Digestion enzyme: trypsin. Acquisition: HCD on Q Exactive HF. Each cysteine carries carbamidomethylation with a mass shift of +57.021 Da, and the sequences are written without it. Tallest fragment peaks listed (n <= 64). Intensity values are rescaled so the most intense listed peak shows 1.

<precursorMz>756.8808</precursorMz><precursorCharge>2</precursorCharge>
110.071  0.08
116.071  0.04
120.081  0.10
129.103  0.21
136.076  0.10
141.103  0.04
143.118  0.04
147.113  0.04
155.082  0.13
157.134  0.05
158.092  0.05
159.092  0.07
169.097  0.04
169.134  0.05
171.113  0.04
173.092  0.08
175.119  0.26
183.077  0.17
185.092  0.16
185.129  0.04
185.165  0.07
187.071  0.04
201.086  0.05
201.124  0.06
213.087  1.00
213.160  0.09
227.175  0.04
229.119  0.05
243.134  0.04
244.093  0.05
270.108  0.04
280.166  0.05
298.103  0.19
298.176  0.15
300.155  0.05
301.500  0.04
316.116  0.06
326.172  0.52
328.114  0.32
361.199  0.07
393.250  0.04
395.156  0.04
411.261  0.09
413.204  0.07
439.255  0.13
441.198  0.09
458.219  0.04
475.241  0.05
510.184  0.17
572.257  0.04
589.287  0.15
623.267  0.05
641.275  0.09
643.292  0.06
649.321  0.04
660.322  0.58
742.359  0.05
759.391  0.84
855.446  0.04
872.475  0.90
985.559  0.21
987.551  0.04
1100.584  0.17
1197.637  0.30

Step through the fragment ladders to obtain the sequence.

The precursor at m/z 756.8808 with charge 2+ has a neutral mass of 1511.747 Da.

y series (read from the C-terminus; start 19.018, water plus a proton):
y1 175.119: +156.101 = R
y2 361.199: +186.080 = W
y3 475.241: +114.042 = N
y4 589.287: +114.046 = N
y5 660.322: +71.035 = A
y6 759.391: +99.069 = V
y7 872.475: +113.084 = L/I
y8 985.559: +113.084 = L/I
y9 1100.584: +115.025 = D
y10 1197.637: +97.053 = P
What remains between the final y ion and the whole peptide (MH+)? 315.12 = possibly E + W

The b ladder begins at 1.007 (a proton) and is read from the N-terminus:
b2 201.086: +200.079 = possibly A + E
b3 316.116: +115.030 = D
b(n) 641.275: +325.159 = a gap, not read here

Result: [gap 200.079]DPDLLVANNWR, incomplete where a mass is shown. I and L are not distinguished.

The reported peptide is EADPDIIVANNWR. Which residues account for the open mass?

EA accounts for the 200.079 gap (calc. 200.080).
Total: 1511.737 Da calculated, 1511.747 Da from the precursor.

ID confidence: 0.99
Explained peaks:
213.087: internal DP
872.475: y7
759.391: y6
660.322: y5
326.172: internal PDI
328.114: internal DPD
1197.637: y10
175.119: y1
985.559: y8
298.103: b3-H2O
183.077: b2-H2O
510.184: b5-H2O
1100.584: y9
185.092: internal DP-CO
589.287: y4
439.255: internal PDII
641.275: b6
441.198: internal DPDI
213.160: internal IV
173.092: a2
185.165: internal IV-CO
361.199: y2
159.092: Imm-W
201.124: internal DI-CO
316.116: b3
643.292: y5-NH3
475.241: y3
623.267: b6-H2O
229.119: internal DI
201.086: b2
158.092: y1-NH3
742.359: y6-NH3
143.118: internal VA-CO
171.113: internal VA
855.446: y7-NH3
187.071: internal AD
572.257: y4-NH3
395.156: b4-H2O
458.219: y3-NH3
227.175: internal II